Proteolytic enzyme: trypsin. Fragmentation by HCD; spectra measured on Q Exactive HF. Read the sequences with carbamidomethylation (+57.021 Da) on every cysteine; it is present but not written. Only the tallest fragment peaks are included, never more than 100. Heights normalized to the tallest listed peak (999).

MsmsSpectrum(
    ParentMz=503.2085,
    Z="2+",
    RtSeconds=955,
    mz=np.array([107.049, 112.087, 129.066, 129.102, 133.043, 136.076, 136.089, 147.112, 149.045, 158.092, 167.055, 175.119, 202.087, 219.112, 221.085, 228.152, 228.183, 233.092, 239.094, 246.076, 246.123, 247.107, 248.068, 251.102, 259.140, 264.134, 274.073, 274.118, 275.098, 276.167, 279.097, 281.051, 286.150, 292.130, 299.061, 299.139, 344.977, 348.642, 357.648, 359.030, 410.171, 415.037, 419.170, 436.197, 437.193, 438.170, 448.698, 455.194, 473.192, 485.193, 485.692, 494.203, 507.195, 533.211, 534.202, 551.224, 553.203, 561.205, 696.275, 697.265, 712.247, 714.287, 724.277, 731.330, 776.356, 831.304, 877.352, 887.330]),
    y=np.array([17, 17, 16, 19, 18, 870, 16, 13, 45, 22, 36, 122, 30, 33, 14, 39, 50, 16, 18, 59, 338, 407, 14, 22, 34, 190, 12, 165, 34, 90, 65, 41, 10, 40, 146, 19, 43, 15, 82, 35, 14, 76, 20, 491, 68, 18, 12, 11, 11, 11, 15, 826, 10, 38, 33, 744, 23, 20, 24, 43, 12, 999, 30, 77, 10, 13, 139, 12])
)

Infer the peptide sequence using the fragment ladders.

The precursor's neutral mass is 1004.402 Da, given m/z 503.2085 and charge 2+.

y series, reading in from the C-terminus, initial value water plus a proton (19.018):
y1 175.119: +156.101 = R
y2 276.167: +101.048 = T
y3 436.197: +160.030 = C(+57.02)
y4 551.224: +115.027 = D
y5 714.287: +163.063 = Y
y6 877.352: +163.065 = Y
Gap between the last y ion and the whole peptide (MH+): 128.06 = Q

b ladder as read from the N-terminus, with a proton (1.007) as the base:
b2 292.130: +291.123 = possibly Q + Y (order not shown)
b3 455.194: +163.064 = Y
b 831.304: +376.110 = a stretch of undetermined residues
Step from the final b ion to the whole peptide (MH+ - H2O): 156.10 = R

The spectrum matches QYYDCTR, whose calculated mass is 1004.402 Da.

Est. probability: 99%
Peak identities: 112.087 -> imm R-NH3, 133.043 -> imm C(cam), 136.076 -> imm Y, 158.092 -> y1-NH3, 175.119 -> y1, 251.102 -> int(YD-CO), 259.140 -> y2-NH3, 264.134 -> a2, 274.118 -> b2-H2O, 276.167 -> y2, 279.097 -> int(YD), 292.130 -> b2, 348.642 -> y5-H2O^2+, 357.648 -> y5^2+, 419.170 -> y3-NH3, 436.197 -> y3, 438.170 -> b3-NH3, 455.194 -> b3, 494.203 -> p-H2O^2+, 533.211 -> y4-H2O, 534.202 -> y4-NH3, 551.224 -> y4, 696.275 -> y5-H2O, 697.265 -> y5-NH3, 712.247 -> b5-H2O, 714.287 -> y5, 831.304 -> b6, 877.352 -> y6